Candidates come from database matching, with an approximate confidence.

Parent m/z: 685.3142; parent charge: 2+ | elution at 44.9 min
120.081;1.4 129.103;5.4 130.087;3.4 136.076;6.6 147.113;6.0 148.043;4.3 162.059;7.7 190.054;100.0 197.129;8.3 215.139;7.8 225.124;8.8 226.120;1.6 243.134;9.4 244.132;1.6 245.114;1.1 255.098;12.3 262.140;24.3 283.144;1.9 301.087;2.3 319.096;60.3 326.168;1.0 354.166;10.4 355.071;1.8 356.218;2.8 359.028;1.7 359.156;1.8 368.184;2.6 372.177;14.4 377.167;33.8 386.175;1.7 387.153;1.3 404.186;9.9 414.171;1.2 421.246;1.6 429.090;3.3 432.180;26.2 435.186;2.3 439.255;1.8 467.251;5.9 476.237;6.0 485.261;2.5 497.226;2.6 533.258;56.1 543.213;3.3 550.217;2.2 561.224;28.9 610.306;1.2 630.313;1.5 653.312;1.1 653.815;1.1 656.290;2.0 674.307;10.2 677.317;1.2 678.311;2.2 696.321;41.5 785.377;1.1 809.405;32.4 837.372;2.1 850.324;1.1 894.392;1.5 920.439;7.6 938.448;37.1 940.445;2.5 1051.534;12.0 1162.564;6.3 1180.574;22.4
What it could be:
1. (+42.01)-M(+15.99)ELELYGVDDK 99%
Formula: C59H92N12O23S; Calculated monoisotopic mass: 1368.6119 Da; Mass error: +1.4 ppm; Protein match: Tubulin-folding cofactor B (TBCB, Q99426); Residues: 52-62; Species: Homo sapiens; Observed mass: 1368.614 Da; Residues the ladder does not order: none
Ions assigned: {"147.113": "y_1 +K", "262.140": "y_2 +D", "377.167": "y_3 +D", "476.237": "y_4 +V", "533.258": "y_5 +G", "696.321": "y_6 +Y", "809.405": "y_7 +L", "938.448": "y_8 +E", "1051.534": "y_9 +L", "1180.574": "y_10 +E", "190.054": "b_1 +(+42.01)-M(+15.99)", "319.096": "b_2 +E", "432.180": "b_3 +L", "561.224": "b_4 +E", "674.307": "b_5 +L", "837.372": "b_6 +Y", "894.392": "b_7 +G", "129.103": "y_1-H2O", "130.087": "y_1-NH3", "244.132": "y_2-H2O", "245.114": "y_2-NH3", "359.156": "y_3-H2O", "678.311": "y_6-H2O", "920.439": "y_8-H2O", "1162.564": "y_10-H2O", "255.098": "b_2-CH4SO", "301.087": "b_2-H2O", "368.184": "b_3-CH4SO", "414.171": "b_3-H2O", "497.226": "b_4-CH4SO", "543.213": "b_4-H2O", "610.306": "b_5-CH4SO", "162.059": "a_1", "404.186": "a_3", "653.312": "precursor-CH4SO^2+", "215.139": "int(EL-CO)", "225.124": "int(EL-H2O)", "243.134": "int(EL)", "354.166": "int(ELE-H2O)", "356.218": "int(LEL)", "372.177": "int(ELE)", "387.153": "int(GVDD)", "435.186": "int(YGVD)", "485.261": "int(ELEL)", "136.076": "imm. Y", "653.815": "precursor-CH4SO^2+ isotope"}

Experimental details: The sample was taken from Homo sapiens. How were the ions fragmented? By HCD.